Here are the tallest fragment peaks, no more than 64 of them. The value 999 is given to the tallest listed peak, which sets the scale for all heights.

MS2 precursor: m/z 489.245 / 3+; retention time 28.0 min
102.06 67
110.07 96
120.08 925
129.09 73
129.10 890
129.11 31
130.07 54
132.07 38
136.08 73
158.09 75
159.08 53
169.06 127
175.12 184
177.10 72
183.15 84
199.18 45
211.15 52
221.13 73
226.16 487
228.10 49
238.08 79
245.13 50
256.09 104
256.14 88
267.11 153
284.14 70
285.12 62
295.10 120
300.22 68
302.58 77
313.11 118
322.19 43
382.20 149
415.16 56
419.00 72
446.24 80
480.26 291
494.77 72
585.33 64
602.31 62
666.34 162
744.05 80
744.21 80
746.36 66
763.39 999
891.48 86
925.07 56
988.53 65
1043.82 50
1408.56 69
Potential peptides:
* EGSGFPKPWSAFR: 0.99
Calculated mass: 1464.7150 Da | Matched intensity: 61% | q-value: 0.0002
Explained peaks: 102.06 = a1, 120.08 = immonium F, 129.11 = immonium R, 158.09 = y1-17, 159.08 = a2, 169.06 = b2-18, 175.12 = y1, 226.16 = int. PK, 256.09 = b3-18, 256.14 = int. PW-28, 284.14 = int. PW, 313.11 = b4-18, 322.19 = y2, 382.20 = y6^2, 446.24 = y7^2, 480.26 = y4, 494.77 = y8^2, 666.34 = y5, 746.36 = y6-17, 763.39 = y6, 891.48 = y7, 988.53 = y8

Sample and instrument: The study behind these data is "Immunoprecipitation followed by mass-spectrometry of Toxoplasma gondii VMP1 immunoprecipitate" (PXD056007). Biological source: Toxoplasma gondii RH. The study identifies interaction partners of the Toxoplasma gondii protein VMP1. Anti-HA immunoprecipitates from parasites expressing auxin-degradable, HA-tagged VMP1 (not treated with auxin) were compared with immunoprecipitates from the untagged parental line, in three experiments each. Sample details: strain: RH TIR1; material: tachyzoites grown in human foreskin fibroblasts; genotype: VMP1 auxin-inducible degron, HA-tagged; treatment: no auxin (IAA); time: 48 h post-infection; extract: anti-HA immunoprecipitate. The peptides come from proteins digested with trypsin. Instrument: Q Exactive HF, HCD.